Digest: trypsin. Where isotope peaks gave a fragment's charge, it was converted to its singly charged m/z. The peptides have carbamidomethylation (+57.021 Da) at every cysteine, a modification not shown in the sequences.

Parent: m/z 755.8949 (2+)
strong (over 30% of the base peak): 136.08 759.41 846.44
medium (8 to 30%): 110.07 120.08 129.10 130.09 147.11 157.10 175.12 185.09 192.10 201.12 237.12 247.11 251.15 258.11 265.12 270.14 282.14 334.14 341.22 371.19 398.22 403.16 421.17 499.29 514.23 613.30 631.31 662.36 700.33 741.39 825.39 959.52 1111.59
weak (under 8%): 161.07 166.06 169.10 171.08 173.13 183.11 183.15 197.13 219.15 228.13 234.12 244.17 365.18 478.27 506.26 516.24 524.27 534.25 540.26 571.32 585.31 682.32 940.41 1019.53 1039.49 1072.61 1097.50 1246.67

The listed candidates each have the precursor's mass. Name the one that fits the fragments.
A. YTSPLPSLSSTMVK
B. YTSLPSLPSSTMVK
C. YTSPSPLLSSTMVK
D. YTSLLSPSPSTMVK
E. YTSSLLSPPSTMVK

E
The b and y ion matches total 4 for A, 4 for B, 4 for C, 6 for D and 9 for E.

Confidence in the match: high
Assigned peaks: {"y7": 759.41, "immonium Y": 136.08, "y8": 846.44, "a2": 237.12, "y1-H2O": 129.10, "b2": 265.12, "y9": 959.52, "y1": 147.11, "int. PPSTMV": 613.30, "int. SL": 201.12, "b2-H2O": 247.11, "y6": 662.36, "int. SP-CO": 157.10, "int. PPSTM": 514.23, "b3-H2O": 334.14, "y1-NH3": 130.09, "y7-H2O": 741.39, "b4-H2O": 421.17, "int. SP": 185.09, "int. SPP": 282.14, "int. SL-CO": 173.13, "y11-H2O 2+": 571.32, "int. SL-H2O": 183.11, "y10": 1072.61, "b5-H2O": 534.25, "y4": 478.27, "y12": 1246.67}